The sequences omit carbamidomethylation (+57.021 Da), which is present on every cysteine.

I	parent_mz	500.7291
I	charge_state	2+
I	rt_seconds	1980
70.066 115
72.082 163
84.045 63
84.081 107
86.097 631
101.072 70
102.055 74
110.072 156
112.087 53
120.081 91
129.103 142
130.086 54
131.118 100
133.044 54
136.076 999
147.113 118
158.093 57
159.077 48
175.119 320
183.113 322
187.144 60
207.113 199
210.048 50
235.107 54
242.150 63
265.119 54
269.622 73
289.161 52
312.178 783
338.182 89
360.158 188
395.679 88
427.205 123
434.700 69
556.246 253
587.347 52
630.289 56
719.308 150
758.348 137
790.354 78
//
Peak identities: 175.119 y(1), 312.178 y(2), 427.205 y(3), 556.246 y(4), 719.308 y(5), 360.158 y(5)++, 790.354 y(6), 395.679 y(6)++, 158.093 y(1)-NH3, 269.622 y(4)-H2O++, 265.119 b(3)-NH3, 84.045 a(1), 183.113 a(2), 207.113 int AY-CO, 235.107 int AY, 72.082 Imm-V, 101.072 Imm-Q, 102.055 Imm-E, 110.072 Imm-H, 112.087 Imm-R-NH3, 136.076 Imm-Y
Candidate: (-17.03)-QVAYEDHR (prob. 99%)
Formula: C43H61N13O15; Intensity explained: 67%; Protein's organism: Caenorhabditis elegans; Observed mass: 999.444 Da; Residues the ladder does not order: Q1-V2

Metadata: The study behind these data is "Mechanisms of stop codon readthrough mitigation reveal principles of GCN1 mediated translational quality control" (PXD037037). Species listed for the study: Caenorhabditis elegans and Homo sapiens. Proteins were proteolysed with trypsin. Run on Q Exactive HF, fragmented with HCD.